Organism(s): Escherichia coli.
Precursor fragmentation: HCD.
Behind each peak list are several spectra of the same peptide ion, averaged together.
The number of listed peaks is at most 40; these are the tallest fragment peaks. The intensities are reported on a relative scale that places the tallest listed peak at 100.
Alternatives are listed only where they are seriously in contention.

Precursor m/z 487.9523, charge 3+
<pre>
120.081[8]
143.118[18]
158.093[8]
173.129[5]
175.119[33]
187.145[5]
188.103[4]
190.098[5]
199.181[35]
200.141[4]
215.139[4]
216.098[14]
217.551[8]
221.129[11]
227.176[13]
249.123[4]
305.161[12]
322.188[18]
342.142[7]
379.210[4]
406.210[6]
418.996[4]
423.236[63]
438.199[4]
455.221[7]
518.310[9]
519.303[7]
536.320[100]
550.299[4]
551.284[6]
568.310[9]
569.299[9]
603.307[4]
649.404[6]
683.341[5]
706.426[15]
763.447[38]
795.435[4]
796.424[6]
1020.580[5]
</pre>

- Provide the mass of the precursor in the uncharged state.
  1460.835 Da, which is the difference m/z − 1.00728 multiplied by 3.

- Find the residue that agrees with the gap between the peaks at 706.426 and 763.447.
  Gap 57.021: glycine (G), residue mass 57.021.

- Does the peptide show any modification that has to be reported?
  No, none to report.

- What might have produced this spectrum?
  LLNTGSLGGILTFR - very strong

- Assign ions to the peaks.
  120.081 [F immonium], 158.093 [y1-NH3], 175.119 [y1], 187.145 [internal LT-CO], 188.103 [internal NT-CO], 199.181 [a2], 215.139 [internal LT], 216.098 [internal NT], 221.129 [internal TF-CO], 227.176 [b2], 249.123 [internal TF], 305.161 [y2-NH3], 322.188 [y2], 406.210 [y3-NH3], 423.236 [y3], 518.310 [y4-H2O], 536.320 [y4], 568.310 [b6-H2O], 569.299 [b6-NH3], 649.404 [y5], 706.426 [y6], 763.447 [y7], 795.435 [b9-H2O], 796.424 [b9-NH3], 1020.580 [y10]

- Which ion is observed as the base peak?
  The peak at m/z 536.320 is y4: the last 4 residues (LTFR), charge 1+.

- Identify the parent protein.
  Flagellar hook-associated protein 1 (flgK, P33235), residues 274 to 287.